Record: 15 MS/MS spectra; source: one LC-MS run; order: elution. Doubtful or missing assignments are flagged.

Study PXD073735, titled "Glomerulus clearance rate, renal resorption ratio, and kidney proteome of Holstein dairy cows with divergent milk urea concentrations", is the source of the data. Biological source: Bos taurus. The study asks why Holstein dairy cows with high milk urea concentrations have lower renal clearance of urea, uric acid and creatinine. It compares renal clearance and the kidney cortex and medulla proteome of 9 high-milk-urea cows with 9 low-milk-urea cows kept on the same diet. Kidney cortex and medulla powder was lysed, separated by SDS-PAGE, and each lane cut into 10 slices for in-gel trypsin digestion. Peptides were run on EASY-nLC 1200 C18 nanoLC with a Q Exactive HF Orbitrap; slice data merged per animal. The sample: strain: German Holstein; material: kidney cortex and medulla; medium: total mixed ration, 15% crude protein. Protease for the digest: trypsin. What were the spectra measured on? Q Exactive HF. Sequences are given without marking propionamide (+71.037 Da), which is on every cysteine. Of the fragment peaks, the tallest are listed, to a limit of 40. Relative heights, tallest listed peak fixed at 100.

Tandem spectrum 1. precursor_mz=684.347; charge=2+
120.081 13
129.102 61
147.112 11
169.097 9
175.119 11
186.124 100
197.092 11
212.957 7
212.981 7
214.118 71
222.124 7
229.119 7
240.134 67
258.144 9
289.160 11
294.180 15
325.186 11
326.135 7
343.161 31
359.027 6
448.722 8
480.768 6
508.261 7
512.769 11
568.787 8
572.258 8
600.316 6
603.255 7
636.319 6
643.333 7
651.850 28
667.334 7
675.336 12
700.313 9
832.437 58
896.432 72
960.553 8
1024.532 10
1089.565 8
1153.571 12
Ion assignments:
147.11 → y1
294.18 → y2
572.26 → y4
700.31 → y5
896.43 → y7
448.72 → y7^2+
1024.53 → y8
512.77 → y8^2+
1153.57 → y9
214.12 → b2
343.16 → b3
129.10 → y1-18
508.26 → y4-64
636.32 → y5-64
832.44 → y7-64
480.77 → y8-64^2+
197.09 → b2-17
326.14 → b3-17
325.19 → b6-18^2+
186.12 → a2
651.85 → parent-64^2+
675.34 → parent-17^2+
229.12 → internal-VE
240.13 → internal-EK-18
258.14 → internal-EK
120.08 → imm F
Peptide: NVEKPVQMM(ox)FK as its M+1 isotope
Posterior probability: 0.60
Runners-up: NVEKPVQM(ox)MFK as its M+1 isotope (confidence 0.40)
Same sequence; the site is what is uncertain.

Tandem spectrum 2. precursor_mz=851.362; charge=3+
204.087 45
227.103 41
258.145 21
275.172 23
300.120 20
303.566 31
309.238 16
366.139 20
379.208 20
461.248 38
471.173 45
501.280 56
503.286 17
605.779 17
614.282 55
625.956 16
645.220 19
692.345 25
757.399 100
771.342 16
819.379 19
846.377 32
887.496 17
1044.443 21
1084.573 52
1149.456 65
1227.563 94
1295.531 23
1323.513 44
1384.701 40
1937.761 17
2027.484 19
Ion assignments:
275.17 → y2
461.25 → y3
757.40 → y6
1227.56 → y10
614.28 → y10^2+
846.38 → b7
1149.46 → b9
1323.51 → b10
258.15 → y2-17
605.78 → y10-17^2+
227.10 → internal-PE
471.17 → internal-PEED
Peptide: GPVYHEYCECPEEDPQAWQK as its M+2 isotope
Posterior probability: 0.90
Monoisotopic mass: 2549.0628 Da | Backbone bonds with an ion: 6 of 19 | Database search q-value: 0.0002 | Stretches of unproven order: G1-Y7, C8-E9, P11-D14, P15-A17, Q19-K20

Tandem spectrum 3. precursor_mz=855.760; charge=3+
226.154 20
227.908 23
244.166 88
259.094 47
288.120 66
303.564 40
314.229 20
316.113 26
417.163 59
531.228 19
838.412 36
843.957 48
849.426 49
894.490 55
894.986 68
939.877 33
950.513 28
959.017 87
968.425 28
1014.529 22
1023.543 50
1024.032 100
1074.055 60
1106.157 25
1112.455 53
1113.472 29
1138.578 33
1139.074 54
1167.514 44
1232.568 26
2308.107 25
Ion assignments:
244.17 → y2
843.96 → y15^2+
894.49 → y16^2+
959.02 → y17^2+
1023.54 → y18^2+
1074.06 → y19^2+
1138.58 → y20^2+
288.12 → b3
417.16 → b4
226.15 → y2-18
950.51 → y17-17^2+
1014.53 → y18-18^2+
849.43 → parent-17^3+
259.09 → internal-EE
316.11 → internal-GEE
894.99 → y16^2+ 13C
1139.07 → y20^2+ 13C
Peptide: TGEETEETSSSNLVKVEELEKPK as its M+2 isotope
Posterior probability: 0.90
Monoisotopic mass: 2562.2548 Da | Backbone bonds with an ion: 7 of 22 | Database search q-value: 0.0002 | Stretches of unproven order: T1-E3, S9-K21, P22-K23

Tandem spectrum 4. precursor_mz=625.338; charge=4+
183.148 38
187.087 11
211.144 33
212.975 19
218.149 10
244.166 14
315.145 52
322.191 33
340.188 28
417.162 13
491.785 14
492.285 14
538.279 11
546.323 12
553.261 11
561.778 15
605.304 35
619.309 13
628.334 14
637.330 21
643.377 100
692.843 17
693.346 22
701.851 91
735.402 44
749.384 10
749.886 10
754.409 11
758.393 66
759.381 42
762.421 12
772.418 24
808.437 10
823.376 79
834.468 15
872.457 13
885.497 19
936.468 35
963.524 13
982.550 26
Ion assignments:
218.15 → y2
546.32 → y6
643.38 → y7
322.19 → y7^2+
772.42 → y8
885.50 → y9
982.55 → y10
491.79 → y10^2+
762.42 → b7
538.28 → b10^2+
637.33 → b12^2+
701.85 → b13^2+
758.39 → b14^2+
754.41 → y8-18
692.84 → b13-18^2+
749.38 → b14-18^2+
749.89 → b14-17^2+
183.15 → internal-LP-28
211.14 → internal-LP
340.19 → internal-ELP
492.29 → y10^2+ 13C
693.35 → b13-18^2+ 13C
Peptide: KPSALQHPDTPTELPLEPAGSLAK as its M+1 isotope
Posterior probability: 0.90
Monoisotopic mass: 2496.3224 Da | Backbone bonds with an ion: 10 of 23 | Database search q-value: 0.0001 | Stretches of unproven order: K1-H7, P8-T10, P11-T12, A19-L22, A23-K24

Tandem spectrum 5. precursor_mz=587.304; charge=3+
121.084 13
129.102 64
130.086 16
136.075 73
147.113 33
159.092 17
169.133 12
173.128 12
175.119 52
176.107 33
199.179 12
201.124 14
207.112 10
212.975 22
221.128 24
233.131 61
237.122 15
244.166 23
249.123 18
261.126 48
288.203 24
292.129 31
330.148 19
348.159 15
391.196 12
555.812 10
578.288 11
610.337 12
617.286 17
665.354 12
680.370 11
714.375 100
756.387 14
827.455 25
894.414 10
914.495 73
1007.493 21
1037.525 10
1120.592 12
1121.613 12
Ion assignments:
147.11 → y1
244.17 → y2
894.41 → y7
1007.49 → y8
1120.59 → y9
610.34 → y10^2+
249.12 → b2
129.10 → y1-18
130.09 → y1-17
665.35 → y11-18^2+
221.13 → a2
391.20 → internal-YQV
136.08 → imm Y
Peptide: FTYQVIIDDKEYPK as its M+1 isotope
Posterior probability: 0.95
Monoisotopic mass: 1757.8876 Da | Backbone bonds with an ion: 7 of 13 | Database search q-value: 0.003 | Stretches of unproven order: F1-T2, Y3-Q4, D8-Y12

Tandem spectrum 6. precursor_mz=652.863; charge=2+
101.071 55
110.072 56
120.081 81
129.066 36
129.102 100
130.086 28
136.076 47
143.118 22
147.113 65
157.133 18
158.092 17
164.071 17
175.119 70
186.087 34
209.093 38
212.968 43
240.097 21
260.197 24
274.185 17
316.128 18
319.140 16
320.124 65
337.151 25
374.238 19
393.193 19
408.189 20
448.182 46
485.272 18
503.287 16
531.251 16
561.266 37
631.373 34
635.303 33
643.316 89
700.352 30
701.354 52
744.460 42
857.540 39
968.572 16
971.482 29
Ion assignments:
147.11 → y1
260.20 → y2
374.24 → y3
503.29 → y4
631.37 → y5
744.46 → y6
857.54 → y7
320.12 → b2
448.18 → b3
561.27 → b4
129.10 → y1-18
130.09 → y1-17
485.27 → y4-18
968.57 → y8-17
164.07 → a1
101.07 → imm Q
136.08 → imm Y
Peptide: (fo)-YQQLIKENLK
Posterior probability: 0.90
Monoisotopic mass: 1303.7136 Da | Backbone bonds with an ion: 8 of 9 | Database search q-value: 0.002 | Stretches of unproven order: Y1-Q2

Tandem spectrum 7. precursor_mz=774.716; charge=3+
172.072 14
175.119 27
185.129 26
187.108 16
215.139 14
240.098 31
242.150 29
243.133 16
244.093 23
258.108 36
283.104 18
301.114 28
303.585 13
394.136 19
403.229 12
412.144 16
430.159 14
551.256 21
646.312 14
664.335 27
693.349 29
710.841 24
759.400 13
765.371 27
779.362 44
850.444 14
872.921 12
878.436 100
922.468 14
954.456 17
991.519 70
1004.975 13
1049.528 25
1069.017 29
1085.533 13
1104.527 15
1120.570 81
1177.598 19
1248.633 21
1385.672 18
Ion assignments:
175.12 → y1
403.23 → y3
1049.53 → y10
1120.57 → y11
1248.63 → y12
1385.67 → y13
693.35 → y13^2+
872.92 → y16^2+
954.46 → y17^2+
1004.98 → y18^2+
1069.02 → y20^2+
1104.53 → y21^2+
185.13 → b2
242.15 → b3
172.07 → internal-GGG
Peptide: LAGATYMDIHQAGGGINFTVER as its M+1 isotope
Posterior probability: 0.99
Monoisotopic mass: 2320.1270 Da | Backbone bonds with an ion: 12 of 21 | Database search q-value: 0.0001 | Stretches of unproven order: M7-I9, G13-T19, V20-E21

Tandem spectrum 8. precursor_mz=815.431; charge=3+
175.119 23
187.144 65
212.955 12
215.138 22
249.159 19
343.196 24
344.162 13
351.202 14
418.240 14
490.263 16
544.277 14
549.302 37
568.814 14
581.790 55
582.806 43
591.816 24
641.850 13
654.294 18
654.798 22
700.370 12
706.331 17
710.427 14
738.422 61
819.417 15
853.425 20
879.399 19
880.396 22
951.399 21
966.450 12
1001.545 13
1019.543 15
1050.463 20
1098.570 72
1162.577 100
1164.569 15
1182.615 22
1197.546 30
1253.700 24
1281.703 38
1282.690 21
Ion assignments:
175.12 → y1
490.26 → y4
706.33 → y6
819.42 → y7
966.45 → y8
1162.58 → y10
581.79 → y10^2+
853.43 → y15^2+
738.42 → b7
418.24 → b8^2+
1019.54 → b10
1182.62 → b11
591.82 → b11^2+
1281.70 → b12
1098.57 → y10-64
1001.55 → b10-18
582.81 → b11-18^2+
710.43 → a7
1253.70 → a12
344.16 → internal-PVM(ox)
544.28 → internal-PPSYV
Peptide: NSGRLPLPPSYVPVM(ox)LSELSDR as its M+1 isotope
Posterior probability: 0.90
Monoisotopic mass: 2442.2577 Da | Backbone bonds with an ion: 10 of 21 | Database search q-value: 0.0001 | Stretches of unproven order: N1-L7, P9-S10, P13-V14, S17-E18, L19-D21

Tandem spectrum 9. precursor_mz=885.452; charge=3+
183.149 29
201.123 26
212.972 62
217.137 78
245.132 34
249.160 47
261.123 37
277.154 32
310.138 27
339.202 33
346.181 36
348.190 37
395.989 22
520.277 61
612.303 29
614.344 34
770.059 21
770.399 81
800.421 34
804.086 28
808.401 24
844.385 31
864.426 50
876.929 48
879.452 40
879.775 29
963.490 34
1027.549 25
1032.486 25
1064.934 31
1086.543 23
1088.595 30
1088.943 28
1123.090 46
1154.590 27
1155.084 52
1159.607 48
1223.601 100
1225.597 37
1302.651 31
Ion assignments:
864.43 → y8
963.49 → y9
1223.60 → y11
612.30 → y11^2+
1154.59 → y20^2+
770.06 → y20^3+
245.13 → b2
346.18 → b3
1302.65 → b11
800.42 → y8-64
1159.61 → y11-64
217.14 → a2
879.45 → parent-17^3+
770.40 → y20^3+ 13C
1155.08 → y20^2+ 13C
Peptide: MLTPAFHYDILKPYVGIM(ox)ADSVR as its M+1 isotope
Posterior probability: 0.90
Monoisotopic mass: 2652.3444 Da | Backbone bonds with an ion: 6 of 22 | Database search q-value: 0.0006 | Stretches of unproven order: M1-L2, P4-L11, P13-Y14, G16-R23

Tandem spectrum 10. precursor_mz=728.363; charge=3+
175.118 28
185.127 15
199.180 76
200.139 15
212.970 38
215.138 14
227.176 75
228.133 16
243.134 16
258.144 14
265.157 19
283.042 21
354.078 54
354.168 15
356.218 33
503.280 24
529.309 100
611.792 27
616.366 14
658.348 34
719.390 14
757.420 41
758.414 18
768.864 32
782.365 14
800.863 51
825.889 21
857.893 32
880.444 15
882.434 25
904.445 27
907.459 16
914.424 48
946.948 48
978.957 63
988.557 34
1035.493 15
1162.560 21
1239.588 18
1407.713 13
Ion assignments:
175.12 → y1
529.31 → y5
265.16 → y5^2+
658.35 → y6
757.42 → y7
904.45 → y8
800.86 → y14^2+
857.89 → y15^2+
914.42 → y16^2+
978.96 → y17^2+
1035.49 → y18^2+
227.18 → b2
356.22 → b3
768.86 → y14-64^2+
825.89 → y15-64^2+
882.43 → y16-64^2+
946.95 → y17-64^2+
1162.56 → b10-18
199.18 → a2
200.14 → internal-LN-28
215.14 → internal-LE-28
228.13 → internal-LN
243.13 → internal-LE
258.14 → internal-GVT
Peptide: ILELNPEDFSVM(ox)VEPGVTR with a sodium ion in place of a proton (+21.982 Da); the site is not settled
Posterior probability: 0.90

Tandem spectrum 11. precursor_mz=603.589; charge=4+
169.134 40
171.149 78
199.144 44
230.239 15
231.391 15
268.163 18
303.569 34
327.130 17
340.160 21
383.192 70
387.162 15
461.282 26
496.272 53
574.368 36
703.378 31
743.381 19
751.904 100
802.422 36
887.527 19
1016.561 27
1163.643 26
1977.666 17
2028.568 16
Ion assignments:
461.28 → y4
574.37 → y5
887.53 → y8
1016.56 → y9
1163.64 → y10
703.38 → y12^2+
751.90 → y13^2+
802.42 → y14^2+
199.14 → b2
743.38 → y13-17^2+
171.15 → a2
340.16 → internal-PNQ
383.19 → internal-PVAD
Peptide: VVPVADIITPNQFEAELLTGRK as its M+1 isotope
Posterior probability: 0.90
Monoisotopic mass: 2409.3268 Da | Backbone bonds with an ion: 9 of 21 | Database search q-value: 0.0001 | Stretches of unproven order: P3-I8, N11-Q12, A15-L17, T19-K22

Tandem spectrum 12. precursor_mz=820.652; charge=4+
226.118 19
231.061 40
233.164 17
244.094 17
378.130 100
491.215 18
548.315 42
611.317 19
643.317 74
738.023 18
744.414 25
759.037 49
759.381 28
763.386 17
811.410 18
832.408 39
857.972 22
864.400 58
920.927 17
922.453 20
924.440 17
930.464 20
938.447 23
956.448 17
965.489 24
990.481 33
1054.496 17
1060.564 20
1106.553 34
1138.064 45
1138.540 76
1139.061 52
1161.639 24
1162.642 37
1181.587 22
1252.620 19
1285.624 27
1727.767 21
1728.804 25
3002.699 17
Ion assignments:
1285.62 → y10
643.32 → y10^2+
1727.77 → y14
864.40 → y14^2+
920.93 → y15^2+
1138.06 → y19^2+
759.04 → y19^3+
231.06 → b2
378.13 → b3
491.22 → b4
611.32 → y10-64^2+
930.46 → b17-18^2+
548.32 → internal-PLSHL
Peptide: DDFLGQVDIPLSHLPTEDPTM(ox)ERPYTFK as its M+2 isotope
Posterior probability: 0.85
Monoisotopic mass: 3276.5649 Da | Backbone bonds with an ion: 7 of 27 | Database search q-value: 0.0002 | Stretches of unproven order: G5-I9, P10-H13, P15-D18, P19-K28

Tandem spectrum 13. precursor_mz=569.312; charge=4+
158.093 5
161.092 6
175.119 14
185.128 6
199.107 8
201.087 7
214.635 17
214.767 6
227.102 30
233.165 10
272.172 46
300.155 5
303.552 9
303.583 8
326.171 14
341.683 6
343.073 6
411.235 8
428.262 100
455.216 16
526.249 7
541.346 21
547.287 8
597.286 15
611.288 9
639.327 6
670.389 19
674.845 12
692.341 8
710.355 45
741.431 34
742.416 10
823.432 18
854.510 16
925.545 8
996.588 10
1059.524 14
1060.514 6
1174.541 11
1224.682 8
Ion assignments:
175.12 → y1
428.26 → y4
214.64 → y4^2+
541.35 → y5
670.39 → y6
741.43 → y7
854.51 → y8
925.55 → y9
996.59 → y10
611.29 → b5
710.36 → b6
823.43 → b7
639.33 → b11^2+
674.85 → b12^2+
158.09 → y1-17
411.24 → y4-17
547.29 → b5-64
692.34 → b6-18
185.13 → internal-AL
199.11 → internal-PE-28
201.09 → internal-EA
227.10 → internal-PE
300.16 → internal-VEA
326.17 → internal-PEV
455.22 → internal-PEVE
526.25 → internal-PEVEA
597.29 → internal-PEVEAA
Peptide: TKFSM(ox)VLPEVEAALAEIPGVR as its M+1 isotope
Posterior probability: 0.99
Monoisotopic mass: 2272.2137 Da | Backbone bonds with an ion: 11 of 20 | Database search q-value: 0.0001 | Stretches of unproven order: T1-M5, P8-E11, P18-V20

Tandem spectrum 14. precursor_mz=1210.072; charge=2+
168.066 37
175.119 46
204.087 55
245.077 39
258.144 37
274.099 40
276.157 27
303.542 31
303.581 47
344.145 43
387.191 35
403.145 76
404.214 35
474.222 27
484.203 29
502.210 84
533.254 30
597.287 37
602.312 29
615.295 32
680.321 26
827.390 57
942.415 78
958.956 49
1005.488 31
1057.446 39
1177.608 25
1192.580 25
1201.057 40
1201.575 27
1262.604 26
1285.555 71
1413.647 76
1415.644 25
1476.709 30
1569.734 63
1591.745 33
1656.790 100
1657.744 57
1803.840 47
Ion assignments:
276.16 → y2
404.21 → y3
533.25 → y4
680.32 → y5
827.39 → y6
942.42 → y7
1057.45 → y8
1285.56 → y10
1413.65 → y11
1569.73 → y13
1656.79 → y14
1803.84 → y15
958.96 → y16^2+
274.10 → b3
403.15 → b4
502.21 → b5
615.30 → b6
1005.49 → b10
1262.60 → b12
1476.71 → b14
1591.75 → b15
258.14 → y2-18
387.19 → y3-17
484.20 → b5-18
597.29 → b6-18
1201.06 → parent-17^2+
245.08 → internal-DE
344.15 → internal-DEV
Peptide: SADEVLFSGVKEVDDFFEQEK as its M+1 isotope
Posterior probability: 0.99
Monoisotopic mass: 2417.1275 Da | Backbone bonds with an ion: 16 of 20 | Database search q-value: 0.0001 | Stretches of unproven order: S1-D3, G9-V10, E20-K21

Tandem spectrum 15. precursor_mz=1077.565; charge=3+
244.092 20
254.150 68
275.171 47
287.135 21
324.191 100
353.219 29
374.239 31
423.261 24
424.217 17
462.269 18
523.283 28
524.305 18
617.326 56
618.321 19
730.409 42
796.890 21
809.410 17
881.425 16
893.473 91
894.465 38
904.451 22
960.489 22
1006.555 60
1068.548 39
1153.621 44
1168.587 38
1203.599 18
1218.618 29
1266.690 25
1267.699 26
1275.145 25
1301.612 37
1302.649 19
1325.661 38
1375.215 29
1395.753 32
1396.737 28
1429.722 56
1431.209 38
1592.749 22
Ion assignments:
275.17 → y3
374.24 → y4
617.33 → y6
730.41 → y7
893.47 → y8
1006.56 → y9
1153.62 → y10
1395.75 → y12
1168.59 → y22^2+
1275.15 → y24^2+
1325.66 → y25^2+
1375.22 → y26^2+
254.15 → b3
353.22 → b4
244.09 → internal-NE
Peptide: GVPVKVTNVGDGTTHSTALELFLYLNEVAGK as its M+1 isotope
Posterior probability: 0.85
Monoisotopic mass: 3228.7030 Da | Backbone bonds with an ion: 14 of 30 | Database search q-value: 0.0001 | Stretches of unproven order: G1-P3, N8-V9, G10-L19, E20-L21, N26-E27, A29-K31